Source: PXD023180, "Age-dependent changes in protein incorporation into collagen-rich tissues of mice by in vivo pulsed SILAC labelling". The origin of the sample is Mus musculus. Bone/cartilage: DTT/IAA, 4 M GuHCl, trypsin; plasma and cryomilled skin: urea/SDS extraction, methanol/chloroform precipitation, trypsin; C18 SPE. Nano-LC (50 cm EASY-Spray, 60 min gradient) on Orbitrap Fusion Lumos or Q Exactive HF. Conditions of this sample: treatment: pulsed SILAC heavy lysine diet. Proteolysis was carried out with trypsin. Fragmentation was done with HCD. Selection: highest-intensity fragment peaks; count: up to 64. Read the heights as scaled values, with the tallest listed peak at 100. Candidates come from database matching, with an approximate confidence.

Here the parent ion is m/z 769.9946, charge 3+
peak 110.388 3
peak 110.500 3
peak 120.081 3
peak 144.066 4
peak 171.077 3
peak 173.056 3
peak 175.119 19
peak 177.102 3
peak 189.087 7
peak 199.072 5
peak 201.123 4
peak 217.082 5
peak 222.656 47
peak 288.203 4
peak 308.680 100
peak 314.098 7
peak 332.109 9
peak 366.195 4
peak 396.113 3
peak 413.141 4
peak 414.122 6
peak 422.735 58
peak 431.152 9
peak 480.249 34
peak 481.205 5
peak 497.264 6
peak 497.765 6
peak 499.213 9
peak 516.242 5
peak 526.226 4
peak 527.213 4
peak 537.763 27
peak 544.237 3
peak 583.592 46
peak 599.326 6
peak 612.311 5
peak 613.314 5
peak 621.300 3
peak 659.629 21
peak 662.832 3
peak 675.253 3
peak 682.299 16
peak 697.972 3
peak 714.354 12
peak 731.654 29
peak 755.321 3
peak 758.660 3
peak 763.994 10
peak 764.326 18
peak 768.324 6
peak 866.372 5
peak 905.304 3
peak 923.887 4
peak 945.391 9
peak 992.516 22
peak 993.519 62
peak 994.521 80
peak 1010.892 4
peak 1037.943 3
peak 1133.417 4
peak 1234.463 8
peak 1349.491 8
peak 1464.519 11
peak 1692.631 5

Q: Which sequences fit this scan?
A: DTDLDGRGDACDDDIDGDRIR (prob. 0.99)

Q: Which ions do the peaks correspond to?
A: {"175.12": "y1", "288.20": "y2", "222.66": "y3(2+)", "308.68": "y5(2+)", "366.20": "y6(2+)", "422.74": "y7(2+)", "480.25": "y8(2+)", "537.76": "y9(2+)", "682.30": "y12(2+)", "768.32": "y14(2+)", "659.63": "y18(3+)", "697.97": "y19(3+)", "731.65": "y20(3+)", "217.08": "b2", "332.11": "b3", "945.39": "b9", "1234.46": "b12", "1349.49": "b13", "675.25": "b13(2+)", "1464.52": "b14", "1692.63": "b16", "1010.89": "b19(2+)", "599.33": "y5-17", "714.35": "y6-17", "866.37": "y16-17(2+)", "923.89": "y17-17(2+)", "1037.94": "y19-17(2+)", "199.07": "b2-18", "314.10": "b3-18", "189.09": "a2", "763.99": "precursor-18(3+)", "764.33": "precursor-17(3+)", "173.06": "DG internal"}